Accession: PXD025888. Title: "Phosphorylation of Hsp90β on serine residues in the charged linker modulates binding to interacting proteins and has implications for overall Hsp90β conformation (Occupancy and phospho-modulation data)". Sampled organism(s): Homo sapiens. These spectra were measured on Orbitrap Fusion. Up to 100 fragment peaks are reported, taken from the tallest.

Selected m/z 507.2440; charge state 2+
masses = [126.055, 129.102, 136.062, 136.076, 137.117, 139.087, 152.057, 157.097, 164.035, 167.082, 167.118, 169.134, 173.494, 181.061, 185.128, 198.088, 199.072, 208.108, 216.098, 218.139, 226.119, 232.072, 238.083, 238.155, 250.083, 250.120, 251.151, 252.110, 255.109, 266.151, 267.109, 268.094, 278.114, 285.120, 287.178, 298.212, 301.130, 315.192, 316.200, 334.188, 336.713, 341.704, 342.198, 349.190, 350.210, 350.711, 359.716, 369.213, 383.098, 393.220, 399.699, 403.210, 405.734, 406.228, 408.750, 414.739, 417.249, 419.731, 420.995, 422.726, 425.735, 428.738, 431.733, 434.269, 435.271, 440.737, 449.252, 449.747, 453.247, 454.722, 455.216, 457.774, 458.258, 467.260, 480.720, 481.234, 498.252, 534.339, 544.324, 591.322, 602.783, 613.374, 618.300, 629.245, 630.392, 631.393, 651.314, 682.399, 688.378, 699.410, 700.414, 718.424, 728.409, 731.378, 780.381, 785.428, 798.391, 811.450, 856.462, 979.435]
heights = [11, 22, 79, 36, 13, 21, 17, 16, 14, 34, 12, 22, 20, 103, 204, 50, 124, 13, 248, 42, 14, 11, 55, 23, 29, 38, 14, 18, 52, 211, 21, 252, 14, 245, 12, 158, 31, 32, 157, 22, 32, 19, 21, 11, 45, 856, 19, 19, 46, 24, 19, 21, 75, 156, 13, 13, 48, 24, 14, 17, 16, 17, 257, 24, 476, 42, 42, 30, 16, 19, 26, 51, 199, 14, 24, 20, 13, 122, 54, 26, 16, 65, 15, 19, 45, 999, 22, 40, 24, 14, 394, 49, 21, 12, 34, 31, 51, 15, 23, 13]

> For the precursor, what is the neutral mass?
1012.473 Da, calculated as (m/z − 1.00728) × 2.

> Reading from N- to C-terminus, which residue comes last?
It is arginine (R).

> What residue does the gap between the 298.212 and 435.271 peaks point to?
The gap equals 137.059 and corresponds to histidine (H), which has a residue mass of 137.059.

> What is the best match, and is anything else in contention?
SQS[Phospho]PVHLR[Label:13C(6)15N(4)]
Confidence: secure

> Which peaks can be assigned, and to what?
* 631.393 = y5
* 350.711 = y6-H3PO4^2+
* 435.271 = y3
* 700.414 = y6-H3PO4
* 216.098 = b2
* 285.120 = b3-H3PO4
* 185.128 = y1
* 458.258 = precursor-H3PO4^2+
* 298.212 = y2
* 316.200 = y5^2+
* 199.072 = b2-NH3
* 534.339 = y4
* 798.391 = y6
* 198.088 = b2-H2O
* 383.098 = b3
* 780.381 = y6-H2O
* 455.216 = y7-NH3^2+
* 334.188 = int PVH
* 454.722 = y7-H2O^2+
* 399.699 = y6^2+
* 618.300 = b6-H3PO4
* 251.151 = int HL
* 414.739 = y7-H3PO4^2+
* 731.378 = b7-H3PO4
* 167.118 = y1-H2O

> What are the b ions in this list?
b2 and b3.